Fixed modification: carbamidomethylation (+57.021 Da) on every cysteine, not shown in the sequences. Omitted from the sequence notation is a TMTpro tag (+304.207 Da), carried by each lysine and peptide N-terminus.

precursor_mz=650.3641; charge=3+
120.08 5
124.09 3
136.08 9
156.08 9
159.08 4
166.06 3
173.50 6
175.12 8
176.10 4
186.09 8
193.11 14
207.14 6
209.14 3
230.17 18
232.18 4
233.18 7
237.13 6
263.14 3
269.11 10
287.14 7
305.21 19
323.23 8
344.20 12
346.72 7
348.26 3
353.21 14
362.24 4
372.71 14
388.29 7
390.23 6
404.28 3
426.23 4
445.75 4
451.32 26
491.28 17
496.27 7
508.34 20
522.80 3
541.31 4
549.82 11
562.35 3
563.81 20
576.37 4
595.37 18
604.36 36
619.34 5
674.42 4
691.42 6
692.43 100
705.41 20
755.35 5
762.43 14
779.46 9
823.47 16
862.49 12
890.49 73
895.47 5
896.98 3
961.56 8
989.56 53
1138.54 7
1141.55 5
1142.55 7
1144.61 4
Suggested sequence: GEITGQVHMPSGK
Probability: 0.99
Also possible: nothing close
Modified residues: only the fixed ones; Calculated mass: 1948.0697 Da; Mass error: +0.4 ppm; Matched intensity: 66%; Bond coverage: 12 of 12; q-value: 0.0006; Source protein: Filamin B (Flnb, A0A0G2JXT8)
Peak annotations:
159.08 TG internal
186.09 GQ internal
209.14 VH-CO internal
237.13 VH internal
269.11 HM internal
287.14 TGQ internal
305.21 tag ion
346.72 y4++
362.24 b1
451.32 y1
491.28 b2
508.34 y2
563.81 b8++
576.37 a3
595.37 y3
604.36 b3
674.42 y4-H2O
692.43 y4
705.41 b4
762.43 b5
823.47 y5
862.49 a6
890.49 b6
961.56 a7
989.56 b7

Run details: The sample analysed here came from Rattus norvegicus. Experimental condition: material: whole brain. Protease for the digest: trypsin. The fragmentation method was HCD, and the measurements were made on Orbitrap Fusion.